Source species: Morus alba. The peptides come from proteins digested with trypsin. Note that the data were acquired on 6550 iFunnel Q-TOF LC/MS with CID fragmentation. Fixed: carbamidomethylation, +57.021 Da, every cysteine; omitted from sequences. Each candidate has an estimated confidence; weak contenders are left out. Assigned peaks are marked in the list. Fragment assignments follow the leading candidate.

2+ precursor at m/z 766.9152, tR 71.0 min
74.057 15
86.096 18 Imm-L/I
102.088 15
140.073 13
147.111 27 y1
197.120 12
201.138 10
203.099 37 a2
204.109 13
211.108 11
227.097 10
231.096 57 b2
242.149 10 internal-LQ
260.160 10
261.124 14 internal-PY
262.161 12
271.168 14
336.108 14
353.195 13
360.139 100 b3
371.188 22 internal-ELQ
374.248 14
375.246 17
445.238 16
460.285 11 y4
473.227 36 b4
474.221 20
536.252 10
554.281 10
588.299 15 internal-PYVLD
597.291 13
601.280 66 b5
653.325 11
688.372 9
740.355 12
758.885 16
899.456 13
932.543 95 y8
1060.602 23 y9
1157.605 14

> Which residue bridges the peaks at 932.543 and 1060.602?
The peaks are 128.059 apart, matching glutamine (Q) with residue mass 128.059.

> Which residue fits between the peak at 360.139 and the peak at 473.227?
For a gap of 113.088, the match is leucine or isoleucine (L/I), with residue mass 113.084.

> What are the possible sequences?
TEELQPYVLDVVK (very strong, 99%)

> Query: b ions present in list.
b2, b3, b4 and b5.

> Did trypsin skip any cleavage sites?
None were missed.

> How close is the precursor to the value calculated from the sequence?
Calculation gives m/z 766.9140, hence an error of +1.6 ppm.